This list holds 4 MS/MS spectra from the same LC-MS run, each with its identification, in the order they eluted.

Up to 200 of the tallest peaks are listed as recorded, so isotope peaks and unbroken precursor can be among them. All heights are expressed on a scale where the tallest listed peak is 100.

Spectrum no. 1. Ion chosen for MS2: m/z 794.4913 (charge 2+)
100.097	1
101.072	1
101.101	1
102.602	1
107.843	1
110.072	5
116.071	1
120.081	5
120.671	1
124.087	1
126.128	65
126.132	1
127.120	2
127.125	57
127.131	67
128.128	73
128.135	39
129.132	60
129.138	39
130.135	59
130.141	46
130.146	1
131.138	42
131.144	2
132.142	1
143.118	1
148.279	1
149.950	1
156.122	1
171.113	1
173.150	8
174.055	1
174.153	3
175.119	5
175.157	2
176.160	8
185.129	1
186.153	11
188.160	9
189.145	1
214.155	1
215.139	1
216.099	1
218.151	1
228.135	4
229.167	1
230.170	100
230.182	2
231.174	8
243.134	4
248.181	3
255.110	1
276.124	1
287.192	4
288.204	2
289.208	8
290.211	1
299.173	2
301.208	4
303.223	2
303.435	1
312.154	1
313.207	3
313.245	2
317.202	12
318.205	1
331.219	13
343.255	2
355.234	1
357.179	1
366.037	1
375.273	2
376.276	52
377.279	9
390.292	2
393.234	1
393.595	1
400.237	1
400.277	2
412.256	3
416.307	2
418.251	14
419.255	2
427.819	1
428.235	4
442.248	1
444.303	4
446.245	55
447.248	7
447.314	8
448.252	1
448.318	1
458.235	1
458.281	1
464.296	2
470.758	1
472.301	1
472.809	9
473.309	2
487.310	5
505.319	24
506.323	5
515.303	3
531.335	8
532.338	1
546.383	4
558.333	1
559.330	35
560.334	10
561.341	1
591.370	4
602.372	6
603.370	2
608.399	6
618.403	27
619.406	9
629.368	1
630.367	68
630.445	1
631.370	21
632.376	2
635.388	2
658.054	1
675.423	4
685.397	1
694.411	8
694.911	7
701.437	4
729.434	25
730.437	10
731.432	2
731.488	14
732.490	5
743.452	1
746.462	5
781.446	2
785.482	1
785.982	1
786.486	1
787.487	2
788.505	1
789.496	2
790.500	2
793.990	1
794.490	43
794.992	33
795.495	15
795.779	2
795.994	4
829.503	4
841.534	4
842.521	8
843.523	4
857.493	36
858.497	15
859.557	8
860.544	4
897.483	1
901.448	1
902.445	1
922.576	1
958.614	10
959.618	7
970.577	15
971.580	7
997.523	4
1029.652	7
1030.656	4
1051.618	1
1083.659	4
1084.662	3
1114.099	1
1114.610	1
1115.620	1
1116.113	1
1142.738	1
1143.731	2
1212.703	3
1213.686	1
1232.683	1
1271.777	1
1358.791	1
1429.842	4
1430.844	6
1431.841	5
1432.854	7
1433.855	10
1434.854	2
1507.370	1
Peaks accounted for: [(101.072, "imm. Q"), (126.128, "tag reporter"), (126.132, "tag reporter"), (127.120, "tag reporter"), (127.125, "tag reporter"), (127.131, "tag reporter"), (128.128, "tag reporter"), (128.135, "tag reporter"), (129.132, "tag reporter"), (129.138, "tag reporter"), (130.135, "tag reporter"), (130.141, "tag reporter"), (130.146, "tag reporter"), (131.138, "tag reporter"), (131.144, "tag reporter"), (132.142, "tag reporter M+1"), (230.170, "cleaved tag"), (231.174, "cleaved tag M+1"), (343.255, "b(1)"), (355.234, "QIL internal"), (376.276, "y(1)"), (377.279, "y(1) M+1"), (400.277, "b(2)"), (487.310, "y(2)-H2O"), (505.319, "y(2)"), (506.323, "y(2) M+1"), (602.372, "a(4)"), (618.403, "y(3)"), (619.406, "y(3) M+1"), (630.367, "b(4)"), (631.370, "b(4) M+1"), (632.376, "b(4) M+2"), (701.437, "a(5)"), (729.434, "b(5)"), (730.437, "b(5) M+1"), (731.488, "y(4)"), (732.490, "y(4) M+1"), (785.482, "precursor-H2O^2+"), (785.982, "precursor-H2O^2+ M+1"), (786.486, "precursor-H2O^2+ M+2"), (794.490, "precursor^2+"), (794.992, "precursor^2+ M+1"), (795.495, "precursor^2+ M+2"), (795.994, "precursor^2+ M+3"), (829.503, "a(6)"), (841.534, "y(5)-H2O"), (842.521, "y(5)-NH3"), (843.523, "y(5)-NH3 M+1"), (857.493, "b(6)"), (858.497, "b(6) M+1"), (958.614, "y(6)"), (959.618, "y(6) M+1"), (970.577, "b(7)"), (971.580, "b(7) M+1"), (1083.659, "b(8)"), (1084.662, "b(8) M+1"), (1212.703, "b(9)")]
Proposed sequence: (+229.16)-IGETVQILEK(+229.16) (confidence 0.99)
Molecular formula: C66[13C]8H128N14[15N]2O21

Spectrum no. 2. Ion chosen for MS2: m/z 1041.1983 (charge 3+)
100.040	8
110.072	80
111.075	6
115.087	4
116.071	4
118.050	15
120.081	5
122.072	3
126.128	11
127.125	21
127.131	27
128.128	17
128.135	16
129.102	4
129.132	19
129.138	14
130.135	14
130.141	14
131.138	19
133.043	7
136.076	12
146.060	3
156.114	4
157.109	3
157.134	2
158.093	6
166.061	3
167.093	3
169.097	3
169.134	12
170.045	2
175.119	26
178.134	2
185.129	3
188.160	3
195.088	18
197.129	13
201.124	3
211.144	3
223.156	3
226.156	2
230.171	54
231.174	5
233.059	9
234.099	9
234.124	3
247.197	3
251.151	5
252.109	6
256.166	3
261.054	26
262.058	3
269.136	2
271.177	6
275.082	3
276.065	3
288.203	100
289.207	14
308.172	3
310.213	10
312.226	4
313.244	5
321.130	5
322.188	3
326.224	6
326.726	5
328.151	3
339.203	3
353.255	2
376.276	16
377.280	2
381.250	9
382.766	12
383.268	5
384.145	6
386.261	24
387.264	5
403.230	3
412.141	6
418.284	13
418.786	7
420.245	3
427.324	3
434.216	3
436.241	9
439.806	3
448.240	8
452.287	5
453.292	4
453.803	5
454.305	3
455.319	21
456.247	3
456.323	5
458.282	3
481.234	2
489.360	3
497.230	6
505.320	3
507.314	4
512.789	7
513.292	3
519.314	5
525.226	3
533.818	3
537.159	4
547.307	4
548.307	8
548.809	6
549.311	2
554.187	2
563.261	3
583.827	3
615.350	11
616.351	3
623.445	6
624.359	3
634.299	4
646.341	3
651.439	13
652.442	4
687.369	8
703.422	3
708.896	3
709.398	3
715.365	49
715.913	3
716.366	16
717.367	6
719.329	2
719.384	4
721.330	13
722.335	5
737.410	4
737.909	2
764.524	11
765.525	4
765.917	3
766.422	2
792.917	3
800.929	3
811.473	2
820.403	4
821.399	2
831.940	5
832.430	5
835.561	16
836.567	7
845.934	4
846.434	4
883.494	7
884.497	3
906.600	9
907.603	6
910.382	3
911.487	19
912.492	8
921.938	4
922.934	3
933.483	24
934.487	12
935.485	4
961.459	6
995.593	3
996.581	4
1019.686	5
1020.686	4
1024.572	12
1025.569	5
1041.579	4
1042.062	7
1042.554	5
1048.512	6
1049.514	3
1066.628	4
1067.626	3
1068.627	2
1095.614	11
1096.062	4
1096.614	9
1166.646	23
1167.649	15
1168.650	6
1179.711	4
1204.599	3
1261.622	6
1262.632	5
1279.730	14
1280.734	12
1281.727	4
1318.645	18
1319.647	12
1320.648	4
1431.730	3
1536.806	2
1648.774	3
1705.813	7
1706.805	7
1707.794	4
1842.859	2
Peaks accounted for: [(110.072, "imm. H"), (111.075, "imm. H M+1"), (126.128, "tag reporter"), (127.125, "tag reporter"), (127.131, "tag reporter"), (128.128, "tag reporter"), (128.135, "tag reporter"), (129.132, "tag reporter"), (129.138, "tag reporter"), (130.135, "tag reporter"), (130.141, "tag reporter"), (131.138, "tag reporter"), (133.043, "imm. C(cam)"), (157.109, "y(1)-H2O"), (157.134, "IA-CO internal"), (158.093, "y(1)-NH3"), (167.093, "HG-CO internal"), (169.134, "PV-CO internal"), (175.119, "y(1)"), (185.129, "IA internal"), (195.088, "HG internal"), (197.129, "PV internal"), (223.156, "IH-CO internal"), (230.171, "cleaved tag"), (231.174, "cleaved tag M+1"), (251.151, "IH internal"), (252.109, "HGG internal"), (256.166, "IAA internal"), (271.177, "y(2)-NH3"), (275.082, "GGC(+57.02) internal"), (276.065, "C(+57.02)D internal"), (288.203, "y(2)"), (289.207, "y(2) M+1"), (308.172, "IHG internal"), (310.213, "PVI internal"), (322.188, "AIH internal"), (381.250, "PVIA internal"), (403.230, "y(3)"), (412.141, "HGGC(+57.02) internal"), (452.287, "PVIAA internal"), (456.247, "b(5)^2+"), (512.789, "b(6)^2+"), (513.292, "b(6)^2+ M+1"), (548.307, "b(7)^2+"), (548.809, "b(7)^2+ M+1"), (549.311, "b(7)^2+ M+2"), (563.261, "y(4)"), (583.827, "b(8)^2+"), (634.299, "y(5)"), (687.369, "a(3)"), (708.896, "b(10)^2+"), (709.398, "b(10)^2+ M+1"), (715.365, "b(3)"), (716.366, "b(3) M+1"), (717.367, "b(3) M+2"), (721.330, "y(6)"), (722.335, "y(6) M+1"), (737.410, "b(11)^2+"), (737.909, "b(11)^2+ M+1"), (765.917, "b(12)^2+"), (766.422, "b(12)^2+ M+1"), (820.403, "y(7)"), (821.399, "y(7) M+1"), (845.934, "b(13)^2+"), (846.434, "b(13)^2+ M+1"), (883.494, "a(5)"), (884.497, "a(5) M+1"), (911.487, "b(5)"), (912.492, "b(5) M+1"), (921.938, "y(18)^2+"), (933.483, "y(8)"), (934.487, "y(8) M+1"), (935.485, "y(8) M+2"), (996.581, "a(6)"), (1024.572, "b(6)"), (1025.569, "b(6) M+1"), (1048.512, "y(9)"), (1049.514, "y(9) M+1"), (1095.614, "b(7)"), (1096.614, "b(7) M+1"), (1166.646, "b(8)"), (1167.649, "b(8) M+1"), (1168.650, "b(8) M+2"), (1204.599, "y(11)"), (1261.622, "y(12)"), (1262.632, "y(12) M+1"), (1279.730, "b(9)"), (1280.734, "b(9) M+1"), (1281.727, "b(9) M+2"), (1318.645, "y(13)"), (1319.647, "y(13) M+1"), (1320.648, "y(13) M+2"), (1431.730, "y(14)"), (1648.774, "y(16)"), (1705.813, "y(17)"), (1706.805, "y(17) M+1"), (1707.794, "y(17) M+2"), (1842.859, "y(18)")]
Proposed sequence: (+229.16)-C(+57.02)PK(+100.02)PVIAAIHGGC(+57.02)IGGGVDLVSAC(+57.02)DIR (confidence 0.85)
Molecular formula: C130[13C]4H222N37[15N]O41S3

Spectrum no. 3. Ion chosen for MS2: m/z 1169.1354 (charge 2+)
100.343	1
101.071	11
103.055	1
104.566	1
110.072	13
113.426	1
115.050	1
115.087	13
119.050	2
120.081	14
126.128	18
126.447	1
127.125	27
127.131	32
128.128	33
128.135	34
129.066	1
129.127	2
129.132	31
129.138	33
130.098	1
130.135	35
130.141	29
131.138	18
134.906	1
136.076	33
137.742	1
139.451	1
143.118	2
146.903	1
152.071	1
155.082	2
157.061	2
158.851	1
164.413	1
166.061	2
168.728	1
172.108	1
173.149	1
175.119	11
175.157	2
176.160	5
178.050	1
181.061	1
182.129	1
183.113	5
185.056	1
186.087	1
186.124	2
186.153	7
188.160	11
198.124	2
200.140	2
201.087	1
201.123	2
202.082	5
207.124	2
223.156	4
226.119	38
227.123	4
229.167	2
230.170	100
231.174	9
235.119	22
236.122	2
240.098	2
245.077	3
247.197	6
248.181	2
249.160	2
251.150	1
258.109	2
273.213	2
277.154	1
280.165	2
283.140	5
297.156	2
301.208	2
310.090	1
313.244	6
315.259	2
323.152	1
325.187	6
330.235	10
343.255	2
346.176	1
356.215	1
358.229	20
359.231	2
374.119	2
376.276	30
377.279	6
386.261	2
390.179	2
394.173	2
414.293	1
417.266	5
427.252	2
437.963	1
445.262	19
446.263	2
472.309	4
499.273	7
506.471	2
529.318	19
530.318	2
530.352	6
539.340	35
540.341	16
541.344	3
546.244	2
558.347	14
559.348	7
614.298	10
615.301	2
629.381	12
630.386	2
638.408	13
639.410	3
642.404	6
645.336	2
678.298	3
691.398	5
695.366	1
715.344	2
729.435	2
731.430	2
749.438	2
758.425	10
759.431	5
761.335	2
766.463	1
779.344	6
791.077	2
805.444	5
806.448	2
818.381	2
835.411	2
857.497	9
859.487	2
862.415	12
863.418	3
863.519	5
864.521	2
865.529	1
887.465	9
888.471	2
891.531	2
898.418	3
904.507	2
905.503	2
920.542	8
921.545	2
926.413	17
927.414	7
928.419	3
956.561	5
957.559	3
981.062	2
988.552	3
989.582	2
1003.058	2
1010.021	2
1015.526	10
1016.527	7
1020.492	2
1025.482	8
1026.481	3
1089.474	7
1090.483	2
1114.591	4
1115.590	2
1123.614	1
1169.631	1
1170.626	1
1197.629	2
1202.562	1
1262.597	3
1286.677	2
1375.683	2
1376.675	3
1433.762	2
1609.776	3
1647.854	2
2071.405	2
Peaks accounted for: [(101.071, "imm. Q"), (120.081, "imm. F"), (126.128, "tag reporter"), (127.125, "tag reporter"), (127.131, "tag reporter"), (128.128, "tag reporter"), (128.135, "tag reporter"), (129.127, "tag reporter"), (129.132, "tag reporter"), (129.138, "tag reporter"), (130.135, "tag reporter"), (130.141, "tag reporter"), (131.138, "tag reporter"), (230.170, "cleaved tag"), (231.174, "cleaved tag M+1"), (330.235, "a(1)"), (358.229, "b(1)"), (359.231, "b(1) M+1"), (417.266, "a(2)"), (427.252, "b(2)-H2O"), (445.262, "b(2)"), (446.263, "b(2) M+1"), (530.352, "a(3)"), (558.347, "b(3)"), (559.348, "b(3) M+1"), (629.381, "b(4)"), (630.386, "b(4) M+1"), (691.398, "y(4)"), (758.425, "b(5)"), (759.431, "b(5) M+1"), (805.444, "y(5)"), (806.448, "y(5) M+1"), (887.465, "b(6)"), (888.471, "b(6) M+1"), (904.507, "y(6)"), (1015.526, "b(7)"), (1016.527, "b(7) M+1"), (1114.591, "b(8)"), (1115.590, "b(8) M+1"), (1197.629, "b(9)-H2O"), (1286.677, "b(10)"), (1433.762, "b(11)")]
Proposed sequence: (+229.16)-QSLAEEQVTAFVNK(+229.16)PSM (confidence 0.99)
Molecular formula: C97[13C]8H171N23[15N]2O32S

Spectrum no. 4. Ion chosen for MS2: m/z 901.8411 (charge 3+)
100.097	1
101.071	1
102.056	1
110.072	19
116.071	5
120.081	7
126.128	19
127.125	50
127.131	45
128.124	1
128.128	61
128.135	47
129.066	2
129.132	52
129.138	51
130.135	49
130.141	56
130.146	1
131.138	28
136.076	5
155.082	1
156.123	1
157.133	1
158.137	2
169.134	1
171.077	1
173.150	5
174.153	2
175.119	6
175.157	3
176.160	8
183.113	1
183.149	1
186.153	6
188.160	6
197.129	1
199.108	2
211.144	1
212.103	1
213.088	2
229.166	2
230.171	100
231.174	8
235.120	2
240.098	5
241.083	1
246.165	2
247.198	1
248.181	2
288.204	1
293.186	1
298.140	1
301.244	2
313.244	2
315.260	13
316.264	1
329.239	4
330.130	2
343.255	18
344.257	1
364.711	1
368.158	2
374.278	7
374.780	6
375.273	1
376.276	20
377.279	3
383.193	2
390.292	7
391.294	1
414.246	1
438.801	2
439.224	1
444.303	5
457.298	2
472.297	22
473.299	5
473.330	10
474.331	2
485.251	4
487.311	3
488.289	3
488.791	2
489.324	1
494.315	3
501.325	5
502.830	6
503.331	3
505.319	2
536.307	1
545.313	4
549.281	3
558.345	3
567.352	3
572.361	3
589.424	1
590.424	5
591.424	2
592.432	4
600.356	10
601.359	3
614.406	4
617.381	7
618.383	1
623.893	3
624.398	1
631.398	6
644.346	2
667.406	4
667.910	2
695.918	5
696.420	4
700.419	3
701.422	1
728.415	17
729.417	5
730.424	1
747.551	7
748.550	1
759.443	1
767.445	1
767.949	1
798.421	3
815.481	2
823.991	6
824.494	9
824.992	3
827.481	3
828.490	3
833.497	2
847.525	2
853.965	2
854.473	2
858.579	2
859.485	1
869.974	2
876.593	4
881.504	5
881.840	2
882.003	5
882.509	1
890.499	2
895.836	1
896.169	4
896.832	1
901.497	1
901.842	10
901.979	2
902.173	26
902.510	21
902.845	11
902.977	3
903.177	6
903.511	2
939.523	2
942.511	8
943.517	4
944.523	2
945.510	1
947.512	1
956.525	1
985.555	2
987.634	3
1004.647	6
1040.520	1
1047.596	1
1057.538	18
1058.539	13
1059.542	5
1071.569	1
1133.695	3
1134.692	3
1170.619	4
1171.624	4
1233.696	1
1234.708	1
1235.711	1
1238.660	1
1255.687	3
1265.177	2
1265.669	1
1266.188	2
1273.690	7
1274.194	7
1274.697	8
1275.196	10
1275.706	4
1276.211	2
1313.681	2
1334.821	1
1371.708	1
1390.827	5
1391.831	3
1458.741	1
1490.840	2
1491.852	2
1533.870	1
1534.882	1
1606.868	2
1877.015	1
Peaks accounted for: [(101.071, "imm. Q"), (102.056, "imm. E"), (126.128, "tag reporter"), (127.125, "tag reporter"), (127.131, "tag reporter"), (128.124, "tag reporter"), (128.128, "tag reporter"), (128.135, "tag reporter"), (129.132, "tag reporter"), (129.138, "tag reporter"), (130.135, "tag reporter"), (130.141, "tag reporter"), (130.146, "tag reporter"), (131.138, "tag reporter"), (230.171, "cleaved tag"), (231.174, "cleaved tag M+1"), (315.260, "a(1)"), (316.264, "a(1) M+1"), (330.130, "VDD internal"), (343.255, "b(1)"), (344.257, "b(1) M+1"), (376.276, "y(1)"), (377.279, "y(1) M+1"), (438.801, "y(3)^2+"), (444.303, "a(2)"), (472.297, "b(2)"), (473.299, "b(2) M+1"), (494.315, "y(4)-NH3^2+"), (502.830, "y(4)^2+"), (503.331, "y(4)^2+ M+1"), (558.345, "y(5)-H2O^2+"), (567.352, "y(5)^2+"), (572.361, "a(3)"), (600.356, "b(3)"), (601.359, "b(3) M+1"), (623.893, "y(6)^2+"), (624.398, "y(6)^2+ M+1"), (667.406, "y(7)^2+"), (667.910, "y(7)^2+ M+1"), (695.918, "y(8)^2+"), (696.420, "y(8)^2+ M+1"), (700.419, "a(4)"), (701.422, "a(4) M+1"), (728.415, "b(4)"), (729.417, "b(4) M+1"), (730.424, "b(4) M+2"), (767.445, "y(9)^2+"), (767.949, "y(9)^2+ M+1"), (815.481, "y(10)-NH3^2+"), (823.991, "y(10)^2+"), (824.494, "y(10)^2+ M+1"), (824.992, "y(10)^2+ M+2"), (827.481, "b(5)"), (828.490, "b(5) M+1"), (858.579, "y(3)-H2O"), (876.593, "y(3)"), (881.504, "y(11)^2+"), (882.003, "y(11)^2+ M+1"), (882.509, "y(11)^2+ M+2"), (895.836, "precursor-H2O^3+"), (896.169, "precursor-NH3^3+"), (901.842, "precursor^3+"), (902.173, "precursor^3+ M+1"), (902.510, "precursor^3+ M+2"), (902.845, "precursor^3+ M+3"), (942.511, "b(6)"), (943.517, "b(6) M+1"), (944.523, "b(6) M+2"), (987.634, "y(4)-NH3"), (1004.647, "y(4)"), (1040.520, "b(7)-NH3"), (1057.538, "b(7)"), (1058.539, "b(7) M+1"), (1059.542, "b(7) M+2"), (1133.695, "y(5)"), (1134.692, "y(5) M+1"), (1170.619, "b(8)"), (1171.624, "b(8) M+1"), (1313.681, "b(9)"), (1390.827, "y(8)"), (1391.831, "y(8) M+1"), (1877.015, "y(12)")]
Proposed sequence: (+229.16)-LEQQVDDLE(+14.02)GSLEQE(+14.02)K(+229.16)K(+229.16) (confidence 0.90)
Molecular formula: C109[13C]12H202N25[15N]3O40

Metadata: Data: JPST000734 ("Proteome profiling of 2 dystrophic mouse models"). Derived from Mus musculus. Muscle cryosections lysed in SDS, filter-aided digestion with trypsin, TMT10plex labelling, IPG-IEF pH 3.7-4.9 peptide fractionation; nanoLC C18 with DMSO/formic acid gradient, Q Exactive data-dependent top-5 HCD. Sample conditions: strain: C57BL/6 background; material: tibialis anterior muscle; health: mixed: healthy and Duchenne muscular dystrophy models; time: 16 weeks of age; multiplexed genotypes: wild type, mdx, mdx52 (3 mice each); fraction: IEF fraction 50. The proteins underwent trypsin digestion. Which instrument and fragmentation? Q Exactive and HCD.